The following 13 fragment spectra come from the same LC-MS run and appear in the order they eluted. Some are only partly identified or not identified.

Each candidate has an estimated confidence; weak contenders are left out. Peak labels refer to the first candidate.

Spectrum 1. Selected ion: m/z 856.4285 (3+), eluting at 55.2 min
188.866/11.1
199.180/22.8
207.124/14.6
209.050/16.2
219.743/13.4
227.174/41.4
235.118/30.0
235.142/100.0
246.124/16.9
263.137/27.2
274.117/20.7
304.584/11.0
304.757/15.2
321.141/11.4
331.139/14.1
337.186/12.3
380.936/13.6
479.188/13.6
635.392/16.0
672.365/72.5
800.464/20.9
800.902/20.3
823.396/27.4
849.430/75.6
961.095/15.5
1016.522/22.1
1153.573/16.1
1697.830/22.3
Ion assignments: internal-PH-28 = 207.12; internal-PH = 235.12; a2 = 235.14; internal-SW-28 = 246.12; b2 = 263.14; internal-SW = 274.12; internal-SWG = 331.14; internal-PHED = 479.19; y6 = 672.37; y7 = 800.46; y13(2+) = 800.90; y14(2+) = 849.43
Top candidate: YVSWGYLPHEDKYQKPTIEGR isolated at M+1
Assignment confidence: 0.90
PTMs: none
Elemental formula: C119H172N30O34
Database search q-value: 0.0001

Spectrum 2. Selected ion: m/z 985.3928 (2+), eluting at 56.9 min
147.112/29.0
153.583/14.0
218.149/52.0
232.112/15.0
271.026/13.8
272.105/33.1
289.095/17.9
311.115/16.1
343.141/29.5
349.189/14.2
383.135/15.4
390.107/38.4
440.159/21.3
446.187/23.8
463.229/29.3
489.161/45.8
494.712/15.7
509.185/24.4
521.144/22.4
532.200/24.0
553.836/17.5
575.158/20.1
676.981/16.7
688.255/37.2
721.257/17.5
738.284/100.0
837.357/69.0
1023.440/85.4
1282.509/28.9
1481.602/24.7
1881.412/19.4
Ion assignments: y1 = 147.11; y2 = 218.15; b2 = 272.11; internal-QC[Carbamidomethyl] = 289.10; b3-18 = 311.12; y3 = 349.19; internal-C[Carbamidomethyl]DN = 390.11; internal-C[Carbamidomethyl]VW = 446.19; y4 = 463.23; b4 = 489.16; internal-C[Carbamidomethyl]DNM = 521.14; b6 = 688.26; y6-17 = 721.26; y6 = 738.28; y7 = 837.36; y8 = 1023.44
Top candidate: C[Pyro-carbamidomethyl]KGC[Carbamidomethyl]AQC[Carbamidomethyl]VWVC[Carbamidomethyl]DNMAK
Assignment confidence: 0.70
Also possible: something unlisted (prob. 0.30)

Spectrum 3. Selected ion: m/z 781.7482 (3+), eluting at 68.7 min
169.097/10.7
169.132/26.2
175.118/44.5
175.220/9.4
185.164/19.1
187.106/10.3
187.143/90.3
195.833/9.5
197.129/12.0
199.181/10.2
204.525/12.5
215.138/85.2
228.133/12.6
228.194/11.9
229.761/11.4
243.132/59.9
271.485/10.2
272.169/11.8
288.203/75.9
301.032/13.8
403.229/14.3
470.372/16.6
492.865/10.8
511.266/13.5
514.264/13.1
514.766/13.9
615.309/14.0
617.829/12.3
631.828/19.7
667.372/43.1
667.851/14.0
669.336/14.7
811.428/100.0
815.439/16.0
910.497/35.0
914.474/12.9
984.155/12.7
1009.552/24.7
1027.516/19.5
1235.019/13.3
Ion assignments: internal-VP-28 = 169.13; y1 = 175.12; internal-VP = 197.13; a2 = 215.14; b2 = 243.13; y2 = 288.20; y3 = 403.23; y5 = 615.31; b11(2+) = 631.83; internal-PTYHAV = 669.34; y7 = 811.43; y8 = 910.50; y9 = 1009.55
Top candidate: IEIGITHPTYHAVVPVPDDLR isolated at M+1
Assignment confidence: 0.90
PTMs: none
Elemental formula: C107H168N28O31
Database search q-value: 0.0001

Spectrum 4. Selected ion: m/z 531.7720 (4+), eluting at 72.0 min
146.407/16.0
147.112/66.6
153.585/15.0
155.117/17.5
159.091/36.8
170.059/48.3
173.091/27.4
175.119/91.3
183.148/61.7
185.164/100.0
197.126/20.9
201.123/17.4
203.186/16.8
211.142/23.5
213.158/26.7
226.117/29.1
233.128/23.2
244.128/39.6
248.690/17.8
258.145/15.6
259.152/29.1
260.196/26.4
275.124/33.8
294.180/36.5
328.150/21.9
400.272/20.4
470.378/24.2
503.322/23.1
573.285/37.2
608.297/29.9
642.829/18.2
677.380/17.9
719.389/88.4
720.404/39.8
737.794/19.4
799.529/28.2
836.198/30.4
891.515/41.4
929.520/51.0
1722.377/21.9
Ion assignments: y1 = 147.11; immonium W = 159.09; a2 = 185.16; b2 = 213.16; y2 = 260.20; y4 = 503.32; y6 = 719.39; y8 = 929.52
Top candidate: VLDWKEMYEPISEDKLK isolated at M+1
Assignment confidence: 0.90
PTMs: none
Elemental formula: C97H151N21O30S
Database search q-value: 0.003

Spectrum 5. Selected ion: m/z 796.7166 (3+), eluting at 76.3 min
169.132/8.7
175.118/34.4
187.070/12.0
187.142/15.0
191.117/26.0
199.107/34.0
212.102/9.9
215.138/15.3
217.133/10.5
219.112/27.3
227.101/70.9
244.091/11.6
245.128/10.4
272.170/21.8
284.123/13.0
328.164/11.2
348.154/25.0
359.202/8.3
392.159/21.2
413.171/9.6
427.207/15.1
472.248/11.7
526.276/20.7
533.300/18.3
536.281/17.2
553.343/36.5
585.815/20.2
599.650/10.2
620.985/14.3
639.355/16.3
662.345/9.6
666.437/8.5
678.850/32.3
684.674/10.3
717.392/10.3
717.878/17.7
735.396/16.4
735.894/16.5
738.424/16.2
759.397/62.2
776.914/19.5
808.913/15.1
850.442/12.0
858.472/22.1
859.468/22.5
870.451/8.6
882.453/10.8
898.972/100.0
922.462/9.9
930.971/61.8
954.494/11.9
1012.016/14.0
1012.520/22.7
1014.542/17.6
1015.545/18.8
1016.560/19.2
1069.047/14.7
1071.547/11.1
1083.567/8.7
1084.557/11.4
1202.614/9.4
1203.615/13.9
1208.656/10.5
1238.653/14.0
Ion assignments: y1 = 175.12; b2 = 187.07; internal-GGP = 212.10; b3 = 244.09; internal-GPE = 284.12; y6(2+) = 359.20; internal-PFM[Oxidation] = 392.16; y8(2+) = 472.25; y10(2+) = 536.28; y11(2+) = 585.82; y12(2+) = 678.85; y6 = 717.39; y13(2+) = 735.40; y13(2+) iso1 = 735.89; y14-64(2+) = 776.91; y14(2+) = 808.91; y15-64(2+) = 850.44; y15(2+) = 882.45; y16-64(2+) = 898.97; y16-17(2+) = 922.46; y16(2+) = 930.97; y9 = 1014.54; y9 iso1 = 1015.55; y10 = 1071.55
Top candidate: ADGGPEPFM[Oxidation]IWVGAPEGESIRR isolated at M+1
Assignment confidence: 0.99
PTMs: oxidation on M9
Elemental formula: C105H159N29O33S
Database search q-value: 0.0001

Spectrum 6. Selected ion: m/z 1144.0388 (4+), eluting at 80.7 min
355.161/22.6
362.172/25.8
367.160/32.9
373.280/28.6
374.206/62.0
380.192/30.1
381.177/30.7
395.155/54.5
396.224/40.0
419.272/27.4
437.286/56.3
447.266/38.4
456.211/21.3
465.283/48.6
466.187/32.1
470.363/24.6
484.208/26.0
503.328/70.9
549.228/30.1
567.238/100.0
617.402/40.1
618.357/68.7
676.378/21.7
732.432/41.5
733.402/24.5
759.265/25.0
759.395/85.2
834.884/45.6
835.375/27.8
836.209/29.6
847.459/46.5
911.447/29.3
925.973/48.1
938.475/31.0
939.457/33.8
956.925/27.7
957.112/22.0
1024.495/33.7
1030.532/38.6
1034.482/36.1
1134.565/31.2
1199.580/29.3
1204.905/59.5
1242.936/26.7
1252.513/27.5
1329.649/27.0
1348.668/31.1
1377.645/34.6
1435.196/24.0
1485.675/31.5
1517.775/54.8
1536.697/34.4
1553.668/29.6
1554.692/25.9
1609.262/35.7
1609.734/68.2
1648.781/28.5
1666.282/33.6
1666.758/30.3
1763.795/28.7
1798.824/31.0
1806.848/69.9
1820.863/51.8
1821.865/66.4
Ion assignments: internal-GPEA = 355.16; internal-TPY = 362.17; internal-PYL = 374.21; b4-18 = 395.16; internal-LPNA = 396.22; b5-18 = 466.19; b5 = 484.21; y4 = 503.33; b6-18 = 567.24; y5 = 618.36; y13(2+) = 759.40; y16(2+) = 925.97; y24(3+) = 957.11; y26(3+) = 1024.50; y32(3+) = 1242.94; y34(3+) = 1329.65; y23(2+) = 1377.65; y24(2+) = 1435.20; y25(2+) = 1485.68; y13 = 1517.78; y27(2+) = 1609.73; y28(2+) = 1666.28; y31-17(2+) = 1798.82
Top candidate: EGPEATPYLPNAIFTTN[Deamidated]PYC[Carbamidomethyl]RPDDYGIPITAQHHDDKTVR isolated at M+2
Assignment confidence: 0.70
Also possible: EGPEATPYLPN[Deamidated]AIFTTNPYC[Carbamidomethyl]RPDDYGIPITAQHHDDKTVR isolated at M+2 (prob. 0.10); EGPEATPYLPNAIFTTNPYC[Carbamidomethyl]RPDDYGIPITAQHHDDKTVR isolated at M+3 (prob. 0.10)
A deamidated peptide is hard to tell from a heavier isotope of the unmodified one.

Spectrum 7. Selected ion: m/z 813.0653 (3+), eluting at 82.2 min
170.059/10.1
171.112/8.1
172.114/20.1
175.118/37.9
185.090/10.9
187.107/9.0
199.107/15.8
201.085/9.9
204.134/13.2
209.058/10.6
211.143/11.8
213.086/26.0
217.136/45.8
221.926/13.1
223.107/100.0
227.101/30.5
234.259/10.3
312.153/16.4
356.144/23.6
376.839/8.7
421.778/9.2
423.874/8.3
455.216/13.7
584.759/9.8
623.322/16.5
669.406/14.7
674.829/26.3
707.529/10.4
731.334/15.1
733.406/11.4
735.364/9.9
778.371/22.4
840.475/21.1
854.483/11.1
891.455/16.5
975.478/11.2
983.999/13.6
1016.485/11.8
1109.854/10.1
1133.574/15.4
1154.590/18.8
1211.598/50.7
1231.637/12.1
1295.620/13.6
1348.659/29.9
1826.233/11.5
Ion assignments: y1 = 175.12; a2 = 217.14; internal-PEE = 356.14; internal-PEEV = 455.22; y12(2+) = 674.83; y7 = 840.48; y10 = 1154.59; y11 = 1211.60; y12 = 1348.66
Top candidate: MLPEEVEFIHGPGC[Carbamidomethyl]PVC[Carbamidomethyl]VLPR isolated at M+1
Assignment confidence: 0.90
PTMs: carbamidomethylation on C14 and carbamidomethylation on C17
Elemental formula: C108H170N28O30S3
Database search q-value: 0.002

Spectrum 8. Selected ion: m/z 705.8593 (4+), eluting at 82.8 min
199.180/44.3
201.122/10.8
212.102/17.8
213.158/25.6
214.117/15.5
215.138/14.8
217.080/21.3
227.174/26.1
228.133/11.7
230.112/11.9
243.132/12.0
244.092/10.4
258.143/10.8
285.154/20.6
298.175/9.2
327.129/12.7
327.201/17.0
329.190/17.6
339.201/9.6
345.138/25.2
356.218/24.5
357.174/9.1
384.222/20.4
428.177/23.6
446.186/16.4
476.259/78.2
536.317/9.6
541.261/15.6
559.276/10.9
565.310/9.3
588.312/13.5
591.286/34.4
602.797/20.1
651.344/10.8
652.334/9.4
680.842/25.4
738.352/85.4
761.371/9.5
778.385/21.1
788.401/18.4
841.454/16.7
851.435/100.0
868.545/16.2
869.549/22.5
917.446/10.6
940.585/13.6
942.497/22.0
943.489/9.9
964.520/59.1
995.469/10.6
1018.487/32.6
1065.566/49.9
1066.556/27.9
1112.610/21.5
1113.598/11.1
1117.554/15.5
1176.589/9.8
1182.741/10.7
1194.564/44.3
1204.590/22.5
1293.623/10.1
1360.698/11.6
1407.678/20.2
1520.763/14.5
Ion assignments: y4 = 536.32; y10(2+) = 602.80; y5 = 651.34; y11(2+) = 652.33; y12(2+) = 680.84; b7 = 778.39; y6 = 788.40; y7 = 917.45; b19-17(2+) = 943.49; y8 = 1018.49; b10 = 1117.55; y10 = 1204.59
Top candidate: KFYQGPGPLEAASLGVSVTEHDVVYR isolated at M+1
Assignment confidence: 0.90
PTMs: none
Elemental formula: C128H195N33O39
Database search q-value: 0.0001

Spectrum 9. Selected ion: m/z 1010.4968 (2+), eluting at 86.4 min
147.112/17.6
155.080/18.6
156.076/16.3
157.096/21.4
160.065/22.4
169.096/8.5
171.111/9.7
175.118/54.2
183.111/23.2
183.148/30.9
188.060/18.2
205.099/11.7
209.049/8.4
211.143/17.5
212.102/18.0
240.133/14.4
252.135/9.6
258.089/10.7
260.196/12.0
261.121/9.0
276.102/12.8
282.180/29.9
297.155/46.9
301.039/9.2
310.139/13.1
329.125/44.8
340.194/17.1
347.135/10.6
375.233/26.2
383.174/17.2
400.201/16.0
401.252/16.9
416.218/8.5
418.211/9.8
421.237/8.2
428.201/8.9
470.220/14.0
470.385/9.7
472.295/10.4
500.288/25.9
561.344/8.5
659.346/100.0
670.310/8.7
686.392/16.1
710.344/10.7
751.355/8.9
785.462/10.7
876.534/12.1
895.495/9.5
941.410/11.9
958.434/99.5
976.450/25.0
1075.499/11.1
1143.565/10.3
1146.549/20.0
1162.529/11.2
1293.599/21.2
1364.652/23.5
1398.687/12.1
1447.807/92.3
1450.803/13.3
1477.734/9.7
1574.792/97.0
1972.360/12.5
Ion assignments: y1 = 175.12; internal-GMS-18 = 258.09; internal-GMS = 276.10; internal-PIA = 282.18; b4-18 = 329.13; b4 = 347.14; b5-18 = 428.20; internal-PIAFA = 500.29; y6 = 659.35; y8-18 = 958.43; y8 = 976.45; y9 = 1075.50; y10 = 1146.55; y11 = 1293.60; y12 = 1364.65; y13 = 1477.73; y14 = 1574.79
Top candidate: AGMSVPIAFAVW[Oxidation]DGANIER
Assignment confidence: 0.75
Also possible: something unlisted (prob. 0.25)

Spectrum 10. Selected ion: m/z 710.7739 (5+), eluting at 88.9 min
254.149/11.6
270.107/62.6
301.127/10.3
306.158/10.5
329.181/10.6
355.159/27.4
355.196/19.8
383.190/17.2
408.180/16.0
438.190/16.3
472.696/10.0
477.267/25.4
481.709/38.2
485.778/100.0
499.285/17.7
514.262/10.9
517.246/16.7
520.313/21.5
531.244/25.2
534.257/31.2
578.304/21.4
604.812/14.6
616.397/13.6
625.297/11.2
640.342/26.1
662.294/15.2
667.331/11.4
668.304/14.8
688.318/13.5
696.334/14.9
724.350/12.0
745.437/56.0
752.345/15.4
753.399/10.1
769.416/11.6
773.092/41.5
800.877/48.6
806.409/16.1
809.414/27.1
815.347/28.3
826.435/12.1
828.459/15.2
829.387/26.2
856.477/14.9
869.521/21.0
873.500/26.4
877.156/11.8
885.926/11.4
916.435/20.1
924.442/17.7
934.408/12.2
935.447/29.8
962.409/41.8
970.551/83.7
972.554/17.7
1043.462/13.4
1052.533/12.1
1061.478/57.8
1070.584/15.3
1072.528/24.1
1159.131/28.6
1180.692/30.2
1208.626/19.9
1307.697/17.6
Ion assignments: internal-VPG = 254.15; internal-PGD = 270.11; b2 = 301.13; internal-PQE = 355.16; internal-PGDI = 383.19; b6(2+) = 408.18; b3 = 438.19; b7-18(2+) = 472.70; y9-17(2+) = 477.27; b7(2+) = 481.71; y9(2+) = 485.78; b8(2+) = 531.24; y6 = 616.40; y7 = 745.44; b6 = 815.35; y8-17 = 856.48; y8 = 873.50; b17(2+) = 935.45; b7 = 962.41; y9 = 970.55; b8-18 = 1043.46; b8 = 1061.48; y11 = 1180.69
Top candidate: YHHTFEFVPGDIGGQAIDKVGVPLPQETLALAK isolated at M+2
Assignment confidence: 0.90
PTMs: none
Elemental formula: C164H251N41O47
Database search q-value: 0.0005

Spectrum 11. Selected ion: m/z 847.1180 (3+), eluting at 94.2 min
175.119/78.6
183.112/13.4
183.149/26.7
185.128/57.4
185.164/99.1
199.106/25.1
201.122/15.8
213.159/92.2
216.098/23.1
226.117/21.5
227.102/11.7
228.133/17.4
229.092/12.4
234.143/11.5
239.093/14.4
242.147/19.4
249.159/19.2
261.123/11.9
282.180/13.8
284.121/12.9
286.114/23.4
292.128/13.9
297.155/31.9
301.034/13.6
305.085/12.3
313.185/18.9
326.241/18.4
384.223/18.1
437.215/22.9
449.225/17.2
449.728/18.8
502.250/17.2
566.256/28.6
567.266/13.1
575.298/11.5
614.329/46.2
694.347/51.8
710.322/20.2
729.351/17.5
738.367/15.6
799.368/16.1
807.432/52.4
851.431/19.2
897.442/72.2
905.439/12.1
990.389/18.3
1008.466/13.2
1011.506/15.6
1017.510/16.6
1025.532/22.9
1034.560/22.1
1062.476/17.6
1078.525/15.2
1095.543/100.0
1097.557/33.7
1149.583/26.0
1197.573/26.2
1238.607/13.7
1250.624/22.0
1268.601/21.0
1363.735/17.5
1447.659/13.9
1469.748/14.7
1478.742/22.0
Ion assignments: y1 = 175.12; a2 = 185.16; b2 = 213.16; b3 = 326.24; y3 = 437.22; y4 = 566.26; y9(2+) = 575.30; y5 = 694.35; y18(3+) = 738.37; y6 = 807.43; y17(2+) = 1025.53; y8 = 1034.56; y9 = 1149.58; y10 = 1250.62; y11 = 1363.74; y12 = 1478.74
Top candidate: IVIYNKDTIDLTDQVIKEFDR isolated at M+1
Assignment confidence: 0.99
PTMs: none
Elemental formula: C114H184N28O37
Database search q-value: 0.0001

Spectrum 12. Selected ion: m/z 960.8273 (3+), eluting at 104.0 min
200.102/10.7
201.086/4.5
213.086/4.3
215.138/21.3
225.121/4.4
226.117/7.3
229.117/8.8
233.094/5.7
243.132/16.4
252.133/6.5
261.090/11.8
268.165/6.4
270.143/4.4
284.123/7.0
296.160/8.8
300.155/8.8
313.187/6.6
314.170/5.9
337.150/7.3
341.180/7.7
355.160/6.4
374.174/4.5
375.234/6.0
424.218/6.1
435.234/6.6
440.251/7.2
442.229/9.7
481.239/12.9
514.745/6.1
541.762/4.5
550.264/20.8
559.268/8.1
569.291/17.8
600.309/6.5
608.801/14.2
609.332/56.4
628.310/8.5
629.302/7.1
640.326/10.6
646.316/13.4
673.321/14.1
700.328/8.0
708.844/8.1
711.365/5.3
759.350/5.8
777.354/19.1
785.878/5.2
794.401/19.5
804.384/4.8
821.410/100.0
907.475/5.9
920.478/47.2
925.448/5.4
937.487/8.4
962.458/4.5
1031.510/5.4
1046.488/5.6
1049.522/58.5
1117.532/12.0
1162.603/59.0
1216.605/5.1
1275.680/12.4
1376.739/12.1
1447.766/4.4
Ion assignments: internal-AQ = 200.10; internal-EA = 201.09; internal-PD = 213.09; a2 = 215.14; b2-18 = 225.12; internal-VE = 229.12; b2 = 243.13; internal-PDA = 284.12; b3-18 = 296.16; internal-AVE = 300.16; internal-IAQ = 313.19; b3 = 314.17; y3 = 375.23; b4-18 = 424.22; b4 = 442.23; b5-18 = 481.24; y5 = 609.33; b6-18 = 628.31; b6 = 646.32; b7-18 = 759.35; b7 = 777.35; y7-17 = 804.38; y7 = 821.41; y8 = 920.48; y9-18 = 1031.51; y9 = 1049.52; y10 = 1162.60; y11 = 1275.68; y12 = 1376.74; y13 = 1447.77
Top candidate: EIAQGFMP[Oxidation]ATAVEAATLLEVPDAYSIR isolated at M+1
Assignment confidence: 0.65
Also possible: EIAQGFM[Oxidation]PATAVEAATLLEVPDAYSIR isolated at M+1 (prob. 0.25)
Too few site-determining ions to place the modification firmly.

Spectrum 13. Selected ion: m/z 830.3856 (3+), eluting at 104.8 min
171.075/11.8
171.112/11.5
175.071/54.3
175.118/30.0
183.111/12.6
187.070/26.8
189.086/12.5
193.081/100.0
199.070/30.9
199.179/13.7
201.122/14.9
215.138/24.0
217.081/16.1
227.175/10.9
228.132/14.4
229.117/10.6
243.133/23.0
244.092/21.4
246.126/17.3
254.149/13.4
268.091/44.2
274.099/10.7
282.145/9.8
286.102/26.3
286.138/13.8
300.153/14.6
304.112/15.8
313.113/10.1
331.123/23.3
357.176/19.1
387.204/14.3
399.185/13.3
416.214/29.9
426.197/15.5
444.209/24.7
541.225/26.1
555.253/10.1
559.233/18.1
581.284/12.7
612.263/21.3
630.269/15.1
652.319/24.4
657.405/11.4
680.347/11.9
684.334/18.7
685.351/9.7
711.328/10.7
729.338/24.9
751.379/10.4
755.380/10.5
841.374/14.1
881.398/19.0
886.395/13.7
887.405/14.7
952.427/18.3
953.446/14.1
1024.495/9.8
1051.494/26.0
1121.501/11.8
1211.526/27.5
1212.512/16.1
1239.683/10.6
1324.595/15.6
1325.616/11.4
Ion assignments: y2-18 = 175.07; y2 = 193.08; internal-AVG = 228.13; internal-GEG = 244.09; b3 = 274.10; internal-EGL-18 = 282.15; internal-GLD = 286.14; internal-EGL = 300.15; y3-18 = 304.11; b4-18 = 313.11; b4 = 331.12; internal-GEGL = 357.18; internal-C[Carbamidomethyl]LI = 387.20; a5 = 416.21; b5-18 = 426.20; b5 = 444.21; b6-18 = 541.23; b6 = 559.23; b7-18 = 612.26; b7 = 630.27; b8-18 = 711.33; b8 = 729.34
Top candidate: SGEGLDAVGNEAGMIAHAVC[Carbamidomethyl]LIESS isolated at M+2
Assignment confidence: 0.80
Also possible: SGEGLDAVGN[Deamidated]EAGMIAHAVC[Carbamidomethyl]LIESS isolated at M+1 (prob. 0.10)
A deamidated peptide is hard to tell from a heavier isotope of the unmodified one.

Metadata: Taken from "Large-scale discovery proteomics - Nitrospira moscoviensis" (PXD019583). Taxonomy: Nitrospira moscoviensis. The sample: run type: fraction series; strain: M-1; genome: NZ_CP011801.1; material: cells; medium: NOB mineral salts medium with nitrite; setting: membrane bioreactor, steady state; extract: soluble protein fraction, high pH reversed-phase fractionated; fraction: high pH fraction 6. Enzymatic digestion was performed using trypsin. Instrument of acquisition: Q Exactive.